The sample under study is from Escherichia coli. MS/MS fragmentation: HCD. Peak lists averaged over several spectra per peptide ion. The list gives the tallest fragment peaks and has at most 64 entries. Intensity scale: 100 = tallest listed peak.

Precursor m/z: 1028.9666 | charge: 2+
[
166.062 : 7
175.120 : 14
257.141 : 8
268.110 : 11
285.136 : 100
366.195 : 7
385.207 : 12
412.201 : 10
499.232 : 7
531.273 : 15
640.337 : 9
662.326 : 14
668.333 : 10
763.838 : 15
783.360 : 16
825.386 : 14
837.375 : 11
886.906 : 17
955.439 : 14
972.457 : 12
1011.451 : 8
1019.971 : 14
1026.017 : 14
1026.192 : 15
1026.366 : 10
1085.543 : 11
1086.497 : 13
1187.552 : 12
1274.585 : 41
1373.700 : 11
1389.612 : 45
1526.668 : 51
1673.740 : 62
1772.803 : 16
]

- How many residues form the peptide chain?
  18 amino acid residues.

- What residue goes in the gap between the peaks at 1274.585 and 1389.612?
  Difference 115.027, in line with aspartate (D) (residue mass 115.027).

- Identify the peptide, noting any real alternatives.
  FHVFHDSTNFYGSTGNAR - 99%

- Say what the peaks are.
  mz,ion
175.120,y1
257.141,a2
285.136,b2
366.195,b3-H2O
499.232,int. VFHD
531.273,b4
640.337,a5
662.326,y7
668.333,b5
763.838,y14++
783.360,b6
825.386,y8
837.375,y15++
886.906,y16++
955.439,y17++
972.457,y9
1019.971,precursor-H2O++
1086.497,y10
1187.552,y11
1274.585,y12
1389.612,y13
1526.668,y14
1673.740,y15
1772.803,y16

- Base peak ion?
  You are looking at b2 at m/z 285.136, which corresponds to the first 2 residues (FH), charge 1+.

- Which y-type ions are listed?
  y1, y7, y8, y9, y10, y11, y12, y13, y14, y15, y16 and y17.

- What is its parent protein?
  Putative lipoprotein AcfD homolog (yghJ, P0CK95), residues 469 to 486.

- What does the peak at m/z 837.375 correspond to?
  Peak at m/z 837.375, assigned y15++: the last 15 residues (FHDSTNFYGSTGNAR), charge 2+.